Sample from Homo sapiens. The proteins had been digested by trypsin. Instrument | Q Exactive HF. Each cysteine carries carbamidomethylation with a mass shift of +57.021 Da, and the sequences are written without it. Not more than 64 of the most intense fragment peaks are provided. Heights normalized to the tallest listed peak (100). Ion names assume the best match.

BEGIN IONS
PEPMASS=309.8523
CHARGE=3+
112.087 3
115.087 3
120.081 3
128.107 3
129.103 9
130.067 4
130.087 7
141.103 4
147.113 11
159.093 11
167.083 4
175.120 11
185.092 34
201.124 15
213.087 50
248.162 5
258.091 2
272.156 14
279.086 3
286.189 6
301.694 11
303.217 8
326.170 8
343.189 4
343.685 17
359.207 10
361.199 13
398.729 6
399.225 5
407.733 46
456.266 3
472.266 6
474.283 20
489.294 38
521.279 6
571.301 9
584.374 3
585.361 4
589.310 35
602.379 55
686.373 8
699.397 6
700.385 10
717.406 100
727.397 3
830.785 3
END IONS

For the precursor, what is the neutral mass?
It comes to 926.535 Da, via (m/z − 1.00728) × 3.

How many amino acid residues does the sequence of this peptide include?
7 residues in total.

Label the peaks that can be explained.
y1: 147.11
y2: 303.22
y3: 489.29
y4: 602.38
y4++: 301.69
y5: 717.41
y5++: 359.21
y6++: 407.73
y6+++: 272.16
b3: 326.17
y1-H2O: 129.10
y1-NH3: 130.09
y2-NH3: 286.19
y3-NH3: 472.27
y5-H2O: 699.40
y5-NH3: 700.39
y6-H2O++: 398.73
internal PD-CO: 185.09
internal PD: 213.09
internal WR: 343.19
internal DLWR: 571.30
imm. R-NH3: 112.09
imm. W: 159.09

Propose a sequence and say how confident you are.
LPDLWRK, 99%